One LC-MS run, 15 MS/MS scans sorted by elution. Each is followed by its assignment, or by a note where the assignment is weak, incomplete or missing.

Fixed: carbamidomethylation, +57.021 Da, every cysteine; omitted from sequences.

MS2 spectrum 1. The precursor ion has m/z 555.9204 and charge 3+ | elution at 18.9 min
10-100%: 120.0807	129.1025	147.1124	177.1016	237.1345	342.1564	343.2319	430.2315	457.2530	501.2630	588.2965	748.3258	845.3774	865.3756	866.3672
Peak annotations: 430.2315 (y4), 120.0807 (immonium F), 129.1025 (y1-H2O), 845.3774 (y8), 147.1124 (y1), 342.1564 (b3), 177.1016 (a2), 501.2630 (y5), 748.3258 (y7), 237.1345 (internal HV)
Peptide: GFHVHENPSCAPGEK
ID confidence: 90%

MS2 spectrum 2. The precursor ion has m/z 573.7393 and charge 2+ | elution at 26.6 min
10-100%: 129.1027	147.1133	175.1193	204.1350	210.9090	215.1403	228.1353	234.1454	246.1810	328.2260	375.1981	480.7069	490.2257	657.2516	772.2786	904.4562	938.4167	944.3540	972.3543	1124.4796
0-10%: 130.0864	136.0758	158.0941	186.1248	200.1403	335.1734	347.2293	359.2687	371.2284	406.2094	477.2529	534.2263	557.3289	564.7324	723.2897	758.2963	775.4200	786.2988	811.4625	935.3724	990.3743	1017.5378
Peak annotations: 175.1193 (y1), 375.1981 (y3), 772.2786 (b7), 490.2257 (y4), 938.4167 (y8), 972.3543 (b9), 657.2516 (b6), 158.0941 (y1-NH3), 564.7324 (parent-H2O^2+), 136.0758 (immonium Y)
Peptide: ADGYIDDAER plus a sodium ion in place of a proton (+21.982 Da), site not determined
ID confidence: 40%

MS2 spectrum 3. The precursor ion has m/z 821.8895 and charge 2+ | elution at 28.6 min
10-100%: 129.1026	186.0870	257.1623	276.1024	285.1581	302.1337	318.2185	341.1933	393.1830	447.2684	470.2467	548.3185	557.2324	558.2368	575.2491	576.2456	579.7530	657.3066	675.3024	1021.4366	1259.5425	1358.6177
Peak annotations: 285.1581 (b3), 1021.4366 (y9), 341.1933 (y3), 1358.6177 (y12), 1259.5425 (y11), 186.0870 (b2), 257.1623 (a3), 579.7530 (y10^2+), 129.1026 (y1-H2O)
Peptide: NAVVTHGFTMDEHGK
ID confidence: 90%

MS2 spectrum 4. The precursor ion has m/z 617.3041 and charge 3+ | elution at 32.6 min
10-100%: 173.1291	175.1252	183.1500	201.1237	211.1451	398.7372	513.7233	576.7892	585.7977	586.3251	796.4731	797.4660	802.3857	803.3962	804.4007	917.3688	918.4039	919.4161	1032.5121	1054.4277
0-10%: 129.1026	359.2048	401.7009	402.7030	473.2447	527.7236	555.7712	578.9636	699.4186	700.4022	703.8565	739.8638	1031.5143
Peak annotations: 796.4731 (y7), 586.3251 (y5), 398.7372 (y7^2+), 917.3688 (b10), 1054.4277 (b11), 473.2447 (y4), 699.4186 (y6), 359.2048 (y3), 527.7236 (b11^2+), 578.9636 (y17^3+), 703.8565 (y13^2+)
Peptide: DGSIAHDAAGHPLINPSR + a sodium ion in place of a proton (+21.982 Da) (site open)
ID confidence: 40%

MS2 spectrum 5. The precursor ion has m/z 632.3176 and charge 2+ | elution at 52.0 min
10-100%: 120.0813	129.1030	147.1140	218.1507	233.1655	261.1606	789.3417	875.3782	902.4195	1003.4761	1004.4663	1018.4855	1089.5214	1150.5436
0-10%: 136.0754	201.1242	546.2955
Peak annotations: 1003.4761 (y9), 120.0813 (immonium F), 233.1655 (a2), 1150.5436 (y10), 902.4195 (y8), 147.1140 (y1), 129.1030 (y1-H2O), 261.1606 (b2), 789.3417 (y7), 218.1507 (y2), 201.1242 (y2-NH3), 136.0754 (immonium Y)
Peptide: LFTIDEAYAAK, carrying a sodium ion in place of a proton (+21.982 Da) at an undetermined site
ID confidence: 90%

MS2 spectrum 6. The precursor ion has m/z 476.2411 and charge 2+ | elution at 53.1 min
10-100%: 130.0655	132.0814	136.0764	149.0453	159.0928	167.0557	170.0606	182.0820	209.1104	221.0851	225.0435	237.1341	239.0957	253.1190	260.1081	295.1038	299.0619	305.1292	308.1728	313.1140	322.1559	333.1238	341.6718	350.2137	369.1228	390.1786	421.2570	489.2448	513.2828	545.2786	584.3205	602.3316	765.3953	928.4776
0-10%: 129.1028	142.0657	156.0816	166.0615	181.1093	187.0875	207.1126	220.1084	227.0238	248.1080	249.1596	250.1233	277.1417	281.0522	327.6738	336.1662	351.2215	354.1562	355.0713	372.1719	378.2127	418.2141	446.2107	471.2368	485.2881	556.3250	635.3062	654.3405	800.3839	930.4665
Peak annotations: 159.0928 (immonium W), 390.1786 (y3), 322.1559 (a2), 765.3953 (y6), 182.0820 (y1), 602.3316 (y5), 308.1728 (internal VHA), 513.2828 (internal YIVH), 136.0764 (immonium Y), 489.2448 (y4), 421.2570 (internal IVHA), 253.1190 (y2), 471.2368 (y4-H2O)
Peptide: WYIVHAY
ID confidence: 98%

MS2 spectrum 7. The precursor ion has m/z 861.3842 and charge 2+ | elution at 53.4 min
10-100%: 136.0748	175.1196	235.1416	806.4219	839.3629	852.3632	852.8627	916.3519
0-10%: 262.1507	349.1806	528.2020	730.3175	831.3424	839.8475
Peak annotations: 806.4219 (y7), 916.3519 (b7), 852.8627 (parent-NH3^2+), 175.1196 (y1), 852.3632 (parent-H2O^2+), 235.1416 (a2), 136.0748 (immonium Y), 528.2020 (b4), 349.1806 (y3), 730.3175 (y12^2+), 262.1507 (y2)
Peptide: YVNECLDTGWISSR, carrying a sodium ion in place of a proton (+21.982 Da) at an undetermined site
ID confidence: 40%

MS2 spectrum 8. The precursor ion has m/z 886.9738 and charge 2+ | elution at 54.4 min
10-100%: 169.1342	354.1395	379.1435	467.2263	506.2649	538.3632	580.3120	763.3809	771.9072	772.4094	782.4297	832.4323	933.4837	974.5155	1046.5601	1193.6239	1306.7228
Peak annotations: 354.1395 (b3), 1306.7228 (y12), 467.2263 (b4), 1193.6239 (y11), 933.4837 (y9), 580.3120 (b5), 1046.5601 (y10), 832.4323 (y8)
Peptide: TDHILFITSGAFHVSK
ID confidence: 90%

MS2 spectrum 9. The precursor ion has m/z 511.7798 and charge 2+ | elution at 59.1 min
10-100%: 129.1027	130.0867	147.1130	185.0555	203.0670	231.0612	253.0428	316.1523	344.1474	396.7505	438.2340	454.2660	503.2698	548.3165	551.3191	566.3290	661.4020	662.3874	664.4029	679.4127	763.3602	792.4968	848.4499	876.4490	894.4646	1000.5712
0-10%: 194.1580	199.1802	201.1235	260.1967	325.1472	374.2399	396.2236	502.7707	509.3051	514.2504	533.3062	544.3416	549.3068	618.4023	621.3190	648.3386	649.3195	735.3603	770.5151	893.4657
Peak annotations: none made
Peptide: no confident match

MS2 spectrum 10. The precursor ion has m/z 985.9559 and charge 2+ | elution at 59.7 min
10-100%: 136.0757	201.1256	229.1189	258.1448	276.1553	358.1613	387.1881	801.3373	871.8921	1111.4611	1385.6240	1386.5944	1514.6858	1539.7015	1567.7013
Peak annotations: 358.1613 (b3), 229.1189 (b2), 1514.6858 (y12), 258.1448 (y2-H2O), 871.8921 (y14^2+), 1567.7013 (b13), 1539.7015 (a13), 387.1881 (y3-NH3), 276.1553 (y2), 201.1256 (a2), 136.0757 (immonium Y)
Peptide: LDEVEGTTYFNYLQEK + a sodium ion in place of a proton (+21.982 Da) (site open)
ID confidence: 40%

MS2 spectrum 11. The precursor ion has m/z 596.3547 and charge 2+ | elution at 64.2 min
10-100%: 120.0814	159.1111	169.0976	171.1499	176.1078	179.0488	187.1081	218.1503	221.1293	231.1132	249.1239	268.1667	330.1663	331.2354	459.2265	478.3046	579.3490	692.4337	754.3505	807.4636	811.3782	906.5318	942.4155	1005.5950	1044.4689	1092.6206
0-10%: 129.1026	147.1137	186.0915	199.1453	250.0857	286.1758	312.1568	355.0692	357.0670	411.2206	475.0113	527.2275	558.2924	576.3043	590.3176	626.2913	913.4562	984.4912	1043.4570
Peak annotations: 906.5318 (y8), 807.4636 (y7), 268.1667 (b3-H2O), 120.0814 (immonium F), 159.1111 (a2), 187.1081 (b2), 221.1293 (internal TF-CO), 1092.6206 (y10), 579.3490 (y5), 171.1499 (internal VV-CO), 692.4337 (y6), 1005.5950 (y9), 478.3046 (y4), 231.1132 (internal TF-H2O), 249.1239 (internal TF), 218.1503 (y2), 331.2354 (y3), 169.0976 (b2-H2O), 330.1663 (internal DLT), 286.1758 (b3), 147.1137 (y1), 312.1568 (internal DLT-H2O), 199.1453 (internal VV), 129.1026 (y1-H2O)
Peptide: VSVVDLTFIAK
ID confidence: 99%

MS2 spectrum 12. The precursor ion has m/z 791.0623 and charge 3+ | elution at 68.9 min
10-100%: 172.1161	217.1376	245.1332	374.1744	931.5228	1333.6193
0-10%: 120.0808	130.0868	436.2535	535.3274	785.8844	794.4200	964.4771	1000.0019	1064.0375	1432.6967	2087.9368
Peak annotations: 217.1376 (a2), 245.1332 (b2), 931.5228 (y9), 1333.6193 (y13), 374.1744 (b3), 535.3274 (y5), 1432.6967 (y14), 120.0808 (immonium F), 1064.0375 (y20^2+), 436.2535 (y4), 130.0868 (y1-NH3)
Peptide: MIEAPIFHVN(+0.98)GDDPEAVVFAAK
ID confidence: 85%

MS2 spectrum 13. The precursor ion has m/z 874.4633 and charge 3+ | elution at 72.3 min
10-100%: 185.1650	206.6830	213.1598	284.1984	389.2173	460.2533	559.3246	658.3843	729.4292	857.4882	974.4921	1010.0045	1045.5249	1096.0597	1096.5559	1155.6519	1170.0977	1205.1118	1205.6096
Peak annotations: 213.1598 (b2), 185.1650 (a2), 1096.5559 (y24^2+ iso1), 1010.0045 (y22^2+), 974.4921 (y21^2+), 460.2533 (y5), 1045.5249 (y23^2+), 1205.6096 (y26^2+ iso1), 284.1984 (b3), 1096.0597 (y24^2+), 389.2173 (y4), 1155.6519 (y12), 729.4292 (y8), 857.4882 (y9), 559.3246 (y6), 1205.1118 (y26^2+), 658.3843 (y7)
Peptide: VLAFTAAGGADGAQTIANLQAVVAGNAK with a sodium ion in place of a proton (+21.982 Da); the site is not settled
ID confidence: 40%

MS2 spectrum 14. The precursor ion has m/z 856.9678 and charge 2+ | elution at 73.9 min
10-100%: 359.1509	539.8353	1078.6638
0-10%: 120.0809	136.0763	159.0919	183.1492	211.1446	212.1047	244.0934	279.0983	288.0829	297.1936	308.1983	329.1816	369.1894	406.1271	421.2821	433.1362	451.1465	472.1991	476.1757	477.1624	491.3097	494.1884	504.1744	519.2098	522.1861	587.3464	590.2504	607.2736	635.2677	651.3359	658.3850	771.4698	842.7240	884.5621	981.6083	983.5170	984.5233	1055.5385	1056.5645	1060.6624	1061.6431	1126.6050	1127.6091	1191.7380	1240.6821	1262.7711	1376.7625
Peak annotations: 1078.6638 (y10), 539.8353 (y10^2+), 981.6083 (y9), 522.1861 (b5), 1191.7380 (y11), 607.2736 (a6), 451.1465 (b4), 136.0763 (immonium Y), 288.0829 (internal N(+0.98)GD), 771.4698 (y7), 494.1884 (a5), 244.0934 (internal GDA), 183.1492 (internal IP-CO), 1055.5385 (b10), 1061.6431 (y10-NH3), 279.0983 (b2), 658.3850 (y6), 211.1446 (internal IP), 1262.7711 (y12), 504.1744 (b5-H2O), 433.1362 (b4-H2O), 491.3097 (y9^2+), 635.2677 (b6), 884.5621 (y8), 1060.6624 (y10-H2O), 421.2821 (internal IPPI), 587.3464 (y5), 308.1983 (internal IPP)
Peptide: YN(+0.98)GDAIPPILALDIAR
ID confidence: 98%

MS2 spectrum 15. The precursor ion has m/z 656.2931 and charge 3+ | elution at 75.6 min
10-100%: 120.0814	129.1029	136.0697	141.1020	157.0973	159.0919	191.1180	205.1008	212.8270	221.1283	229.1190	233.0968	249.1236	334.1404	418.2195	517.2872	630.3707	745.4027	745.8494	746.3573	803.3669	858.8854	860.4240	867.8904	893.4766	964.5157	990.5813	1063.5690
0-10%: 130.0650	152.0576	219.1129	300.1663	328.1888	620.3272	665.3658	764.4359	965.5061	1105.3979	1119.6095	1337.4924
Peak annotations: 867.8904 (y15^2+), 120.0814 (immonium F), 157.0973 (internal VG), 205.1008 (a2), 746.3573 (y13^2+ iso1), 191.1180 (internal FA-CO), 803.3669 (y14^2+), 517.2872 (y4), 334.1404 (a3), 745.8494 (y13^2+), 418.2195 (y3), 159.0919 (immonium W), 630.3707 (y5), 745.4027 (y6), 233.0968 (b2), 229.1190 (internal DL), 129.1029 (internal VG-CO), 858.8854 (y15-H2O^2+), 328.1888 (internal DLV), 219.1129 (internal FA), 1337.4924 (b12)
Peptide: TMEDFAGYAVDDLVGWR with a sodium ion in place of a proton (+21.982 Da); the site is not settled
ID confidence: 40%

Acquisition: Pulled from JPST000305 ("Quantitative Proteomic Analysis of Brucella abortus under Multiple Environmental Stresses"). Sample organism: Brucella abortus. Brucella abortus was exposed for 3 h to seven single stresses (serum, nutrient starvation, acid/heat/salt/osmotic, peroxide/nitric oxide, oxygen deficiency, iron limitation, polymyxin B) and a combined multi-stress, then compared with a control grown in tryptic soy broth. Label-free proteomics quantified the proteome changes, with two biological and two technical replicates per condition. Enzyme: trypsin. Mass spectrometer used: Q Exactive.